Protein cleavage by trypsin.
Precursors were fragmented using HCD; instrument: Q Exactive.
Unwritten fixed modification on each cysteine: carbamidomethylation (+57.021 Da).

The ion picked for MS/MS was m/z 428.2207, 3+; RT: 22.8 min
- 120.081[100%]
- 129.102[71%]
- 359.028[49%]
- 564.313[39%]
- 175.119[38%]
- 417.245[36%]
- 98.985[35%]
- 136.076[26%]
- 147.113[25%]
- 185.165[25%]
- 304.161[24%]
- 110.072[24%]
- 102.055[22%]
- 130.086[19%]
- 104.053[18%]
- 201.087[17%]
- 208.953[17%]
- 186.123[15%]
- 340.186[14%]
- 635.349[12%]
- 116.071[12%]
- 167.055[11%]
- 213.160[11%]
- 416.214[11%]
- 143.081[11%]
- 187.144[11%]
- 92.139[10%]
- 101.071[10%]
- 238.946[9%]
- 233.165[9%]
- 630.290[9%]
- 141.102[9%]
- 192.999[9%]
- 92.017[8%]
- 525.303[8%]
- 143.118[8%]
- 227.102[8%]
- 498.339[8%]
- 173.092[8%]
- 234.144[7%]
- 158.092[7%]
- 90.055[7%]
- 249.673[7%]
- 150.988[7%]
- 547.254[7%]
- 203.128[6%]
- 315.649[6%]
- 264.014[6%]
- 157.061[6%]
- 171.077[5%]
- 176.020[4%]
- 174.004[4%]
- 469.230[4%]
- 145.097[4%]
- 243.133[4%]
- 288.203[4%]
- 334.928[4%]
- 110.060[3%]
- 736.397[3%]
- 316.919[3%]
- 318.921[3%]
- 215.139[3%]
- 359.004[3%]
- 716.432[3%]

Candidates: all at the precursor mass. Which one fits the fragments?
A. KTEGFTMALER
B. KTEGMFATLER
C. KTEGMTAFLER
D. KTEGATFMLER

Best fit: C
How many b and y ions match? 4 for A, 6 for B, 8 for C and 4 for D.

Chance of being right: 0.99
Ions assigned:
102.055  imm(E)
104.053  imm(M)
120.081  imm(F)
158.092  y1-17
175.119  y1
304.161  y2
315.649  b6-18^2
416.214  b4
417.245  y3
547.254  b5
564.313  y4
630.290  b6-18
635.349  y5
736.397  y6